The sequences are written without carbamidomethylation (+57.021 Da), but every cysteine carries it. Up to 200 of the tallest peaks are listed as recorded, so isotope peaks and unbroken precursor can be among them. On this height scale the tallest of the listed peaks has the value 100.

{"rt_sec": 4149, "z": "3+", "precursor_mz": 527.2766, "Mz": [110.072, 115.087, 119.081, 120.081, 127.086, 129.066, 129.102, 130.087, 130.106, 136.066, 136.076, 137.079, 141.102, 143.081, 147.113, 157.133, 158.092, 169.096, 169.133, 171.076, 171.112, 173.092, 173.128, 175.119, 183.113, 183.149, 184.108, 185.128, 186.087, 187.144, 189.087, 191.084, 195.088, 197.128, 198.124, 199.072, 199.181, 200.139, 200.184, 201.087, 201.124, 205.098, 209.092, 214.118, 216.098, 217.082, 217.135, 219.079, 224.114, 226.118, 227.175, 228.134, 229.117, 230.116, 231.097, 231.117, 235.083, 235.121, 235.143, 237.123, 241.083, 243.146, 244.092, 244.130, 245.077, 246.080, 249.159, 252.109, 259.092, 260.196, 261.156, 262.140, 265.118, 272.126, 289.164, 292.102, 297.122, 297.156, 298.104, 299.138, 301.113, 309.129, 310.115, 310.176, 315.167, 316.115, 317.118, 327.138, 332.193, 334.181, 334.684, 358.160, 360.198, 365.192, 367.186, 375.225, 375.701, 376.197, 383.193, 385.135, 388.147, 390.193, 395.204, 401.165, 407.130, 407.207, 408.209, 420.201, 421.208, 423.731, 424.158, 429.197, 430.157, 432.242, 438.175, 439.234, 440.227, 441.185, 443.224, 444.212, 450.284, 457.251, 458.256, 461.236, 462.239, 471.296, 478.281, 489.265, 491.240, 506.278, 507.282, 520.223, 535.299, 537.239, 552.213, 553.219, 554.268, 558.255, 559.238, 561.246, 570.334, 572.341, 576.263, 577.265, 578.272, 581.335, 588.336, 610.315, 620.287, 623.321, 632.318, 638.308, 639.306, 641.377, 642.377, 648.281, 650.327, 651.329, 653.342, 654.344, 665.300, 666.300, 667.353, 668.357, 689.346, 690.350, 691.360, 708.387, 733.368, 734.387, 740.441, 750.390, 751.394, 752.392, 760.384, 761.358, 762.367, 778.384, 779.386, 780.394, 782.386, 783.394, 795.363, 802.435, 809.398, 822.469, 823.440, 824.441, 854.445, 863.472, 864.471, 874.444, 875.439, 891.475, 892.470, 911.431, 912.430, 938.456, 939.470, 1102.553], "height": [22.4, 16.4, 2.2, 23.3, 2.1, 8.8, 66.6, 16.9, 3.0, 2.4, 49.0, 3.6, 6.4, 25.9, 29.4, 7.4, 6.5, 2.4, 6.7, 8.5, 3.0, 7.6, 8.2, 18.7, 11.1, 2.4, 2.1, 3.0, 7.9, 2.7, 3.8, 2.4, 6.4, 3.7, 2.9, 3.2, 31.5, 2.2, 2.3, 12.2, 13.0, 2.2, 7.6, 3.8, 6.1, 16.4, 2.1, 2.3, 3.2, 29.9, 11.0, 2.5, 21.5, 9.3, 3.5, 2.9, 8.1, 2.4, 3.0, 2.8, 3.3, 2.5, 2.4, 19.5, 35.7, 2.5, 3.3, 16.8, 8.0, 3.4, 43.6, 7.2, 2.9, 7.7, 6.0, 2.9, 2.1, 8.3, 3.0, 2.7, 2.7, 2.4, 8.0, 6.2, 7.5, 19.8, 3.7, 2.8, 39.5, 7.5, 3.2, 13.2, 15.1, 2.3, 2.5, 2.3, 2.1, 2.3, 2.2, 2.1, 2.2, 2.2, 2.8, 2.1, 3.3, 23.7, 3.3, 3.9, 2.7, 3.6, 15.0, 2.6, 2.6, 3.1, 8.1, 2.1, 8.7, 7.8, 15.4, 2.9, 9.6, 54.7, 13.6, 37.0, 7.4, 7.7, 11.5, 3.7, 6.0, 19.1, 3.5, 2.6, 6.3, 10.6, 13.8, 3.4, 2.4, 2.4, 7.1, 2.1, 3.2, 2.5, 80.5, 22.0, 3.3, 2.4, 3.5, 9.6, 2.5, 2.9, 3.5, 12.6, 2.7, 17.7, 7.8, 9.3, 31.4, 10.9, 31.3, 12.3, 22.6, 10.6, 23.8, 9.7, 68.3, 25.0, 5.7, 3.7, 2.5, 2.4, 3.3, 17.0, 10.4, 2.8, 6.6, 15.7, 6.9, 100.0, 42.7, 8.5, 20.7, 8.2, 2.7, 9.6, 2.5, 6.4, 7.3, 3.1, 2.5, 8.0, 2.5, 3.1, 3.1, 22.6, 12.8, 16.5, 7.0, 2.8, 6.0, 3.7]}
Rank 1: LLNHGDQILDEANK 99%
Modifications: none
Bonds covered: 11 of 13
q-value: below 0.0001
Measured neutral mass: 1578.808 Da
Order taken from the database: N3-H4
Labelled peaks: 110.072: imm(H), 129.102: y1-H2O, 130.087: y1-NH3, 130.106: y1-H2O isotope, 147.113: y1, 199.181: a2, 200.184: a2 isotope, 227.175: b2, 243.146: y2-H2O, 244.130: y2-NH3, 261.156: y2, 298.104: int DEA-H2O, 301.113: int GDQ, 309.129: int NHG, 310.115: int HGD, 315.167: y3-NH3, 316.115: int DEA, 317.118: int DEA isotope, 332.193: y3, 358.160: int LDE, 365.192: int LNH, 424.158: int NHGD, 429.197: int LDEA, 430.157: int DEAN, 438.175: int HGDQ, 443.224: y4-H2O, 444.212: y4-NH3, 450.284: a4, 461.236: y4, 462.239: y4 isotope, 478.281: b4, 535.299: b5, 558.255: y5-H2O, 559.238: y5-NH3, 576.263: y5, 577.265: y5 isotope, 578.272: y5 2nd isotope, 632.318: b6-H2O, 650.327: b6, 651.329: b6 isotope, 689.346: y6, 690.350: y6 isotope, 691.360: y6 2nd isotope, 750.390: a7, 751.394: a7 isotope, 752.392: a7 2nd isotope, 761.358: b7-NH3, 762.367: b7-NH3 isotope, 778.384: b7, 779.386: b7 isotope, 780.394: b7 2nd isotope, 802.435: y7, 863.472: a8, 864.471: a8 isotope, 874.444: b8-NH3, 891.475: b8, 892.470: b8 isotope
Another precursor seems to contribute: GASTGYDNAVALPAGGR [z=3] - 129.066: b2, 175.119: y1, 216.098: b3, 289.164: y3, 360.198: y4, 457.251: y5, 570.334: y6, 641.377: y7, 740.441: y8

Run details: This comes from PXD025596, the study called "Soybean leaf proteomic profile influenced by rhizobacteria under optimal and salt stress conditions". The sample material stems from Glycine max. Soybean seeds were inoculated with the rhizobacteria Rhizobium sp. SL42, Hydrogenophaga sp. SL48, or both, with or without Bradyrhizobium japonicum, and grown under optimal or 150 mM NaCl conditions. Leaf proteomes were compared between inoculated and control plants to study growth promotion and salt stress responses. Leaf protein extracted with a plant total protein kit after methanol/acetone washes, tryptic digestion, shotgun LC-MS/MS on Orbitrap, Mascot search against soybean RefSeq. Proteolytic enzyme: trypsin. Instrument: Q Exactive HF.